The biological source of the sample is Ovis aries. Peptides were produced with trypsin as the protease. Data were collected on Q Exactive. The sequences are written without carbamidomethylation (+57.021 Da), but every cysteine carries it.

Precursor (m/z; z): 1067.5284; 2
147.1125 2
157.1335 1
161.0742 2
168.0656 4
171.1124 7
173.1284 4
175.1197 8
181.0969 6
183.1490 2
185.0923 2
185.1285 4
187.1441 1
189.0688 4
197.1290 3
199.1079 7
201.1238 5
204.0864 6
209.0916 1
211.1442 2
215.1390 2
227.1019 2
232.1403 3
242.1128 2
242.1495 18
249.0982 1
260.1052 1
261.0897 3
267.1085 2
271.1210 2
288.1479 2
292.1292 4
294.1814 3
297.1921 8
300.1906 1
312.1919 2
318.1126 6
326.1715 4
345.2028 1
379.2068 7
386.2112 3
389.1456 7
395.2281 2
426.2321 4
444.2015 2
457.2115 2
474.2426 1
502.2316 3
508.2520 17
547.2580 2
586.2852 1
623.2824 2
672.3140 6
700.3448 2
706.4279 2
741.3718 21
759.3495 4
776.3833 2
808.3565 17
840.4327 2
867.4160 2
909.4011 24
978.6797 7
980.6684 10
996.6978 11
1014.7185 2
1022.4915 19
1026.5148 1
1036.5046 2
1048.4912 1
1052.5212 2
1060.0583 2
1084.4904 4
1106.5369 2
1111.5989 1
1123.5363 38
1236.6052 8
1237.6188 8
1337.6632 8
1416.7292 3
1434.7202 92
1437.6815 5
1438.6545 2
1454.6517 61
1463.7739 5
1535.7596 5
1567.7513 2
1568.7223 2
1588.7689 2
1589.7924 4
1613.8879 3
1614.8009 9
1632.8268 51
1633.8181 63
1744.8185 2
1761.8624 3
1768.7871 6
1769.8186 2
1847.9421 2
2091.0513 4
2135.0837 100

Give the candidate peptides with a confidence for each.
- LAGMEPTPTLTLTGQDEFGR | very high

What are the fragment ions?
157.1335 → a2+
161.0742 → int GM-CO
171.1124 → int PT-CO
175.1197 → y1+
181.0969 → int PT-H2O
185.1285 → b2+
187.1441 → int TL-CO
189.0688 → int GM
197.1290 → int TL-H2O
199.1079 → int PT
209.0916 → int EP-H2O
215.1390 → int TL
227.1019 → int EP
232.1403 → y2+
242.1495 → b3+
260.1052 → int AGM
261.0897 → int ME
294.1814 → int PTL-H2O
312.1919 → int PTL
318.1126 → int GME
379.2068 → y3+
389.1456 → int AGME
502.2316 → b5+
508.2520 → y4+
623.2824 → y5+
700.3448 → b7+
808.3565 → y7+
909.4011 → y8+
1022.4915 → y9+
1123.5363 → y10+
1236.6052 → y11+
1237.6188 → y11+ isotope
1337.6632 → y12+
1416.7292 → y13-H2O+
1434.7202 → y13+
1535.7596 → y14+
1614.8009 → y15-H2O+
1632.8268 → y15+
1633.8181 → y15+ isotope
1744.8185 → y16-NH3+
1761.8624 → y16+

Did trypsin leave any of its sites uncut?
It has none.

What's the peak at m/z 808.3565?
The ion observed at m/z 808.3565 is y7+. It represents the last 7 residues (GQDEFGR), charge 1+.